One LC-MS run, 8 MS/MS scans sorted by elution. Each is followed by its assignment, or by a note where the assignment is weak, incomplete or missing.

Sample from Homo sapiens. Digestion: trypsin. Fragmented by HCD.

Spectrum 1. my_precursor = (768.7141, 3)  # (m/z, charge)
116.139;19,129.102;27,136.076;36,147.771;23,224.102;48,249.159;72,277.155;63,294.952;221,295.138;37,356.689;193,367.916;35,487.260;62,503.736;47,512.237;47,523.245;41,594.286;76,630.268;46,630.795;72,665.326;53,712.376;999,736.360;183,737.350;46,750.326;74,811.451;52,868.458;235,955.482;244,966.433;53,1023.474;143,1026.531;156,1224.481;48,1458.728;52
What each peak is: 356.689 (y7 2+); 487.260 (y5); 594.286 (b6); 665.326 (b7); 712.376 (y7); 736.360 (b8); 811.451 (y8); 868.458 (y9); 955.482 (y10); 1023.474 (b11); 1026.531 (y11)
Interpretation: PAPAQEAATEGPSAASGVPQTGPGR 90%
Source protein: Melanoma-associated antigen D4 (MAGED4, Q96JG8) | Species: Homo sapiens | Observed mass: 2303.120 Da

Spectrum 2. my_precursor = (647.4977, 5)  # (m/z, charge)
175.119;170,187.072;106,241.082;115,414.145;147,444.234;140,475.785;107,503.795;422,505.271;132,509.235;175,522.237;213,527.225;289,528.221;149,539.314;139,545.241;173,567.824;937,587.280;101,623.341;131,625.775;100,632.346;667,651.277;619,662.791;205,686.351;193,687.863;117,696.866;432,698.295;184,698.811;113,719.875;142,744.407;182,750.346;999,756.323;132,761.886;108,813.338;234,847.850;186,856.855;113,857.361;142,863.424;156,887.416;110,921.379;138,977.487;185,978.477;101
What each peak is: 175.119 (y1); 187.072 (internal AD); 503.795 (y9 2+); 509.235 (b9 2+); 539.314 (y10 2+); 567.824 (y11 2+); 623.341 (y12-H2O 2+); 625.775 (b11-NH3 2+); 632.346 (y12 2+); 662.791 (b12 2+); 687.863 (y13-H2O 2+); 696.866 (y13 2+); 813.338 (b15 2+); 847.850 (b16-H2O 2+); 856.855 (b16 2+); 857.361 (b16 2+ isotope); 921.379 (b17 2+)
Interpretation: RGM[Oxidation]AYGHIDSYGADDSEEEGAGPVERPPVR 90%
Source protein: E3 ubiquitin-protein ligase Praja-1 (PJA1, Q8NG27) | Species: Homo sapiens | Observed mass: 3232.452 Da

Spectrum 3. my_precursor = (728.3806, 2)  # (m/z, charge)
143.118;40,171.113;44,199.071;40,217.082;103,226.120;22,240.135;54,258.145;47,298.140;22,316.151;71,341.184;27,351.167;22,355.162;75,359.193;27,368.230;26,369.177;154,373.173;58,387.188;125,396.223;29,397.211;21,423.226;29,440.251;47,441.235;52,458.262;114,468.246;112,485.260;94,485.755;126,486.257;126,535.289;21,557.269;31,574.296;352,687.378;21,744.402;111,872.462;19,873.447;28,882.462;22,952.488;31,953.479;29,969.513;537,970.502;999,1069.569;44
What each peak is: 143.118 (a2); 171.113 (b2); 199.071 (internal SE-H2O); 217.082 (internal SE); 240.135 (b3-H2O); 258.145 (b3); 298.140 (internal SEV-H2O); 316.151 (internal SEV); 359.193 (a4); 369.177 (b4-H2O); 387.188 (b4); 397.211 (internal PQ[Deamidated]GI); 458.262 (a5); 468.246 (b5-H2O); 485.755 (y9 2+); 486.257 (b5); 535.289 (y10 2+); 557.269 (y5-NH3); 574.296 (y5); 687.378 (y6); 744.402 (y7); 873.447 (y8); 882.462 (b9); 952.488 (y9-H2O); 953.479 (y9-NH3); 970.502 (y9); 1069.569 (y10)
Interpretation: GLSEVPQ[Deamidated]GIPSNTR 99%
Source protein: Leucine-rich repeat-containing protein 4 (LRRC4, Q9HBW1) | Species: Homo sapiens | Observed mass: 1454.747 Da

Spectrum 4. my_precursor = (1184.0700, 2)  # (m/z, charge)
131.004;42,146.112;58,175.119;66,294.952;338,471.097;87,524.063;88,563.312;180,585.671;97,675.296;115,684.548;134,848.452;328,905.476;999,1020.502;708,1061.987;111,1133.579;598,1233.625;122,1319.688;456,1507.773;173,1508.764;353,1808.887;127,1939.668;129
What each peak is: 175.119 (y1); 563.312 (y5); 675.296 (b8); 848.452 (y8); 905.476 (y9); 1020.502 (y10); 1061.987 (y23-NH3 2+); 1133.579 (y11); 1319.688 (y13); 1507.773 (y15)
Interpretation: AGVSSGTN[Deamidated]GGASTSVLDGPSTSSTIR 90%
Source protein: Melanoma-associated antigen D4 (MAGED4, Q96JG8) | Species: Homo sapiens | Observed mass: 2366.125 Da

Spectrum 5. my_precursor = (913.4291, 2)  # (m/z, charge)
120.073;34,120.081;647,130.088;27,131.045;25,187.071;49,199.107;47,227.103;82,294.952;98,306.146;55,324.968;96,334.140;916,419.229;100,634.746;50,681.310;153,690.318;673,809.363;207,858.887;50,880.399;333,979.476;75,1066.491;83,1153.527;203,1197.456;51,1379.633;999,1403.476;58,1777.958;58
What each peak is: 120.081 (F immonium); 130.088 (y1-NH3); 187.071 (b2); 199.107 (internal PQ[Deamidated]-CO); 227.103 (internal PQ[Deamidated]); 306.146 (a3); 334.140 (b3); 681.310 (y14-H2O 2+); 690.318 (y14 2+); 809.363 (y8); 880.399 (y9); 979.476 (y10); 1066.491 (y11); 1153.527 (y12); 1379.633 (y14)
Interpretation: ADFLPQ[Deamidated]SSVASQSSSEGK 90%
Source protein: E3 ubiquitin-protein ligase Praja-1 (PJA1, Q8NG27) | Species: Homo sapiens | Observed mass: 1824.844 Da

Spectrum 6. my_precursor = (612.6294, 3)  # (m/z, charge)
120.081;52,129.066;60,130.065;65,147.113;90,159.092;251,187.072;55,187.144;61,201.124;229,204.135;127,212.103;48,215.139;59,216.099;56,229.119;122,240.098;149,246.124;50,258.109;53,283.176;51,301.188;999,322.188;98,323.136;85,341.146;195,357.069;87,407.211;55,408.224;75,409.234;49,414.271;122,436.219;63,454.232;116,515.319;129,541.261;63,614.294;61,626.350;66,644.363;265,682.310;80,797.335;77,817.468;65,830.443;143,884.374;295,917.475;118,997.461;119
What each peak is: 147.113 (y1); 159.092 (W immonium); 187.072 (internal GE); 187.144 (internal TL-CO); 201.124 (internal LS); 204.135 (y2); 215.139 (internal TL); 240.098 (b2-H2O); 258.109 (b2); 283.176 (y3-H2O); 301.188 (y3); 341.146 (b3-H2O); 407.211 (y7-NH3 2+); 414.271 (y4); 454.232 (b4-H2O); 515.319 (y5); 541.261 (b5-H2O); 626.350 (y6-H2O); 644.363 (y6); 830.443 (y7); 917.475 (y8)
Interpretation: EQTLSSSGESWETLPGK 99%
Source protein: E3 ubiquitin-protein ligase Praja-1 (PJA1, Q8NG27) | Species: Homo sapiens | Observed mass: 1834.866 Da

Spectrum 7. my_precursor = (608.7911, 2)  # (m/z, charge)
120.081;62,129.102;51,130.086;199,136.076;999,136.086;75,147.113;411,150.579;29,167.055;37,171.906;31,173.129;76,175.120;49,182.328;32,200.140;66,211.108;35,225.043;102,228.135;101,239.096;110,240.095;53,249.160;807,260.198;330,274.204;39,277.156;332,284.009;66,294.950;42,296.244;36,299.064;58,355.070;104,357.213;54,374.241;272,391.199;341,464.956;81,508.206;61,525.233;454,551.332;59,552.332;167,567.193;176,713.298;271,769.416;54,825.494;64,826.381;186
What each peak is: 120.081 (F immonium); 129.102 (y1-H2O); 130.086 (y1-NH3); 147.113 (y1)
Interpretation: FENLC[Carbamidomethyl]KFMK 60%; else none of these 40%
Observed mass: 1215.568 Da

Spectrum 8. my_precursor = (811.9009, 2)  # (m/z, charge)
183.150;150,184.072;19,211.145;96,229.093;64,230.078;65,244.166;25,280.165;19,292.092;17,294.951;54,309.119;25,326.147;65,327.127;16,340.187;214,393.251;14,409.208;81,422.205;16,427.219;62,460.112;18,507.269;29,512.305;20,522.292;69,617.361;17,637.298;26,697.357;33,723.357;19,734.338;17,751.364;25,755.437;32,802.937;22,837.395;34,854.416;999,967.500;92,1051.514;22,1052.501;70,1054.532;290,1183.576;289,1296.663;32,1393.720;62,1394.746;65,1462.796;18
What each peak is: 183.150 (internal PI-CO); 211.145 (internal PI); 229.093 (b2); 309.119 (b3-NH3); 326.147 (b3); 340.187 (internal PIE); 422.205 (b4-NH3); 427.219 (internal PIES); 507.269 (y4); 637.298 (b6-H2O); 697.357 (y12 2+); 751.364 (b7-NH3); 837.395 (y7-NH3); 854.416 (y7); 967.500 (y8); 1054.532 (y9); 1183.576 (y10); 1296.663 (y11); 1393.720 (y12)
Interpretation: NNPIESIPSYAFNR as its M+1 isotope 85%; else none of these 15%
Observed mass: 1621.787 Da (M+1 peak)